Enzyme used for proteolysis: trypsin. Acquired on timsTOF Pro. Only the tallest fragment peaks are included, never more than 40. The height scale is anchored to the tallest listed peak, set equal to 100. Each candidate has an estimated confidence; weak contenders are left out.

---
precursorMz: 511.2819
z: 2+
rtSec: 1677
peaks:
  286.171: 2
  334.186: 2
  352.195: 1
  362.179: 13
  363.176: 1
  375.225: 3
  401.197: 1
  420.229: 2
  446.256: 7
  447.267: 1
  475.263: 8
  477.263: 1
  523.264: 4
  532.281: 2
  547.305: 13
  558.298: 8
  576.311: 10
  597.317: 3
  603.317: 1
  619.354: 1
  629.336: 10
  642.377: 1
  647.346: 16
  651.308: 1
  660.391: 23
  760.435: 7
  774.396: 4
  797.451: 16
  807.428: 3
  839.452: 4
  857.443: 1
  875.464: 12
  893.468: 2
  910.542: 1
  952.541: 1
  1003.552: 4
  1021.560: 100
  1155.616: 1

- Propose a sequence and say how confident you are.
  [Gln->pyro-Glu]-QLHLTALDK
Match confidence: confident, 99%

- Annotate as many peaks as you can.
  375.225 → y3 +LDK
446.256 → y4 +A
547.305 → y5 +T
660.391 → y6 +L
797.451 → y7 +H
910.542 → y8 +L
362.179 → b3 +[Gln->pyro-Glu]-QLH
475.263 → b4 +L
576.311 → b5 +T
647.346 → b6 +A
760.435 → b7 +L
875.464 → b8 +D
642.377 → y6-18
447.267 → y8-17^2+
558.298 → b5-18
629.336 → b6-18
857.443 → b8-18
334.186 → a3
619.354 → a6
1021.560 → p
352.195 → internal HLT

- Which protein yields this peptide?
  Eukaryotic translation initiation factor 3 subunit B (PRT1, A0A9W4XS54), residues 106 to 114.

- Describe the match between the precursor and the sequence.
  We calculate m/z 511.2875, so the error is -10.9 ppm.

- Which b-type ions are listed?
  b3, b4, b5, b6, b7 and b8.